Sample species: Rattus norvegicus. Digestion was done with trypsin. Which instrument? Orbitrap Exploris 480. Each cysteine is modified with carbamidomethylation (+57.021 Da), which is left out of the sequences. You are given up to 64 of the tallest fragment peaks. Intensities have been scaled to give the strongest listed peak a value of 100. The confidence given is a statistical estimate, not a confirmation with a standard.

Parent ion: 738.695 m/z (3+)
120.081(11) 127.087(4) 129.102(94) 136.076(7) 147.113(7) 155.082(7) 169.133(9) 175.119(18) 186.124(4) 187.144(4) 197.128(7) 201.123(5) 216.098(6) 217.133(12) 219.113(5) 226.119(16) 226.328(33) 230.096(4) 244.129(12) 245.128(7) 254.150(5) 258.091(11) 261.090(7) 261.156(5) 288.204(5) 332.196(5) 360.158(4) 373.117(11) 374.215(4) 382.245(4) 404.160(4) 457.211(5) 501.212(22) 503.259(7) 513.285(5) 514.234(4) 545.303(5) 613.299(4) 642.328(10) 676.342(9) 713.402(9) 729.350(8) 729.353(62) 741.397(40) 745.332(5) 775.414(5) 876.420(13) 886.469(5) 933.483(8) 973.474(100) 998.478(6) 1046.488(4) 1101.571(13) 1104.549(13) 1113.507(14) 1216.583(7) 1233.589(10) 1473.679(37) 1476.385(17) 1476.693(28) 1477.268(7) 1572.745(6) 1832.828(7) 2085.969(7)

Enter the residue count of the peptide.
Peptide length = 19 residues.

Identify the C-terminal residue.
Arginine (R).

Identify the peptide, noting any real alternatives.
1. KGPVMEVPCDKPFPEEQAR [firm]

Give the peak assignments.
120.081: F immonium | 127.087: internal GP-CO | 155.082: internal GP | 169.133: internal PV-CO | 175.119: y1 | 186.124: b2 | 197.128: internal PV | 217.133: internal PF-CO | 230.096: internal PC-CO | 244.129: internal DK | 245.128: internal PF | 254.150: internal GPV | 258.091: internal PC | 261.090: internal ME | 360.158: internal VME | 373.117: internal PCD | 374.215: y3 | 382.245: b4 | 404.160: internal CDK | 457.211: internal PVME | 501.212: internal PCDK | 503.259: y4 | 513.285: b5 | 642.328: b6 | 713.402: a7 | 729.353: y6 | 741.397: b7 | 745.332: internal PCDKPF | 876.420: y7 | 973.474: y8 | 998.478: b9 | 1101.571: y9 | 1113.507: b10 | 1473.679: y12 | 1572.745: y13 | 1832.828: y15 | 2085.969: y18

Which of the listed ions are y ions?
y1, y3, y4, y6, y7, y8, y9, y12, y13, y15 and y18.

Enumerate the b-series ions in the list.
b2, b4, b5, b6, b7, b9 and b10.

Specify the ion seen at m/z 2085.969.
m/z 2085.969, ion y18, the last 18 residues (GPVMEVPCDKPFPEEQAR), charge 1+.

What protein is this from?
Calcium/calmodulin-dependent protein kinase kinase 1 (Camkk1, P97756), residues 235 to 253.